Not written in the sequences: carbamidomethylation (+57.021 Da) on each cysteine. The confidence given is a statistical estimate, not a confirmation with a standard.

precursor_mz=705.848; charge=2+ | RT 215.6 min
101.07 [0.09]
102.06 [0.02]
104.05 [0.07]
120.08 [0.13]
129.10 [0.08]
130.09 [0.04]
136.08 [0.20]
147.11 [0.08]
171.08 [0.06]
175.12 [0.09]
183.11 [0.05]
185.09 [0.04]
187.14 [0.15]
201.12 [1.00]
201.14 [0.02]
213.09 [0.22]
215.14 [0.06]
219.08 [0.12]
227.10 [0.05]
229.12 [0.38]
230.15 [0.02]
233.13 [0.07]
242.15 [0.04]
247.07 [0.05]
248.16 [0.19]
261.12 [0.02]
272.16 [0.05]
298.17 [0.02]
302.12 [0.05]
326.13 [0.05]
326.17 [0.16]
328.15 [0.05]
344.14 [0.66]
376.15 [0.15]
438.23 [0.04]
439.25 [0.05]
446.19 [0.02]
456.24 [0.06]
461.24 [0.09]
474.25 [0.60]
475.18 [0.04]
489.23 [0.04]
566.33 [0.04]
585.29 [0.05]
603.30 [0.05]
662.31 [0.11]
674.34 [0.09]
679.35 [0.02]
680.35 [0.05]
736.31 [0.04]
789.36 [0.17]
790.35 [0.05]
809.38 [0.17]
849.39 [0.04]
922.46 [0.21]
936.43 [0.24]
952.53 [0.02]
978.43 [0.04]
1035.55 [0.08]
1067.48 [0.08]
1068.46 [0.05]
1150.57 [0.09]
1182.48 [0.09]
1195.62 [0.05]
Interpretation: YPDILFTEQER (0.99)
Chemical formula: C64H95N15O21 | Backbone bonds with an ion: 6 of 10 | Protein: Tr-type G domain-containing protein (TRIADDRAFT_22861, B3RQS2) | Protein positions: 167-177
Identified fragments: 175.12: y1 | 662.31: y5 | 809.38: y6 | 922.46: y7 | 1035.55: y8 | 1150.57: y9 | 261.12: b2 | 376.15: b3 | 489.23: b4 | 233.13: a2 | 461.24: a4 | 101.07: imm Q | 102.06: imm E | 120.08: imm F | 136.08: imm Y

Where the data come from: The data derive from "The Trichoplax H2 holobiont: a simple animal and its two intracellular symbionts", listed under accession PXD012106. Sample organism: Trichoplax sp. H2. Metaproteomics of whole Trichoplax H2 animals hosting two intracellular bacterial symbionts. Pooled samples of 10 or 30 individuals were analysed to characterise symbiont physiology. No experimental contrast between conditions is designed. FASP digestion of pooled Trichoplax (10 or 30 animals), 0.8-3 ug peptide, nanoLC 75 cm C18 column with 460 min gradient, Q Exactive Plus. The sample: material: whole animals. Cleavage enzyme: trypsin. Fragmentation technique: HCD.